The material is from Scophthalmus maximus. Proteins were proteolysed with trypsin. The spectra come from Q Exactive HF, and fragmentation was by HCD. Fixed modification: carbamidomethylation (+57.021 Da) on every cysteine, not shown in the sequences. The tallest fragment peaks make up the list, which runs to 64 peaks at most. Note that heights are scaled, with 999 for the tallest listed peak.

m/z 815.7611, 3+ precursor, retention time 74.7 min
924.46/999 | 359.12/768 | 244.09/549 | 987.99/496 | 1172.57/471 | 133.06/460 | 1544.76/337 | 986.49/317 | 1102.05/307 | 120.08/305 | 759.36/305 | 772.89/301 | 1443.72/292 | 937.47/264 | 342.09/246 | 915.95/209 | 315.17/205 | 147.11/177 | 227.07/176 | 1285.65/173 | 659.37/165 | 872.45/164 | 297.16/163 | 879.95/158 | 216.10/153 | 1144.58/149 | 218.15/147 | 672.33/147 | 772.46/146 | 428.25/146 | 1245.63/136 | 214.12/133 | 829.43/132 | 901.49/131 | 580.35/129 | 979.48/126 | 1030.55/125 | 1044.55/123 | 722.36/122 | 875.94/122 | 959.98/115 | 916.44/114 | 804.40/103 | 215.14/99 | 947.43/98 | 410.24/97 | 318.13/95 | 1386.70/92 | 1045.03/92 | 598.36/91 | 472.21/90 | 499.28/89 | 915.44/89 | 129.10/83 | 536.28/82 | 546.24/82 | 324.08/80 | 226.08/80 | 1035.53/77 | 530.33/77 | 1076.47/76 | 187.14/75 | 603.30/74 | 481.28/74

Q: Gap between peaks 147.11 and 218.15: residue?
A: The interval measures 71.04 and matches alanine (A), residue mass 71.04.

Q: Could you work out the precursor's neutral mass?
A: It comes to 2444.261 Da, via (m/z − 1.00728) × 3.

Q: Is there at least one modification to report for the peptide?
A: Nope.

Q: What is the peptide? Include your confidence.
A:
- VNTIVAPPGGFFTNEEIEQALAK, secure

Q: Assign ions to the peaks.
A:
120.08	immonium F
129.10	y1-H2O+
147.11	y1+
214.12	b2+
218.15	y2+
297.16	b3-H2O+
315.17	b3+
410.24	b4-H2O+
428.25	b4+
530.33	y5+
580.35	b6-H2O+
598.36	b6+
603.30	internal PPGGFF
659.37	y6+
772.46	y7+
875.94	y16++
901.49	y8+
915.44	y17-H2O++
915.95	y17-NH3++
924.46	y17++
959.98	y18++
1030.55	y9+
1144.58	y10+
1245.63	y11+
1544.76	b15+
Looks chimeric with: DQDLTDTITGTLWNLSSHDSVK (3+), giving b2+ 244.09, b3+ 359.12, b4+ 472.21, y6+ 672.33, y7+ 759.36, y8+ 872.45, y9+ 986.49, y10+ 1172.57, y11+ 1285.65, y12+ 1386.70, y13+ 1443.72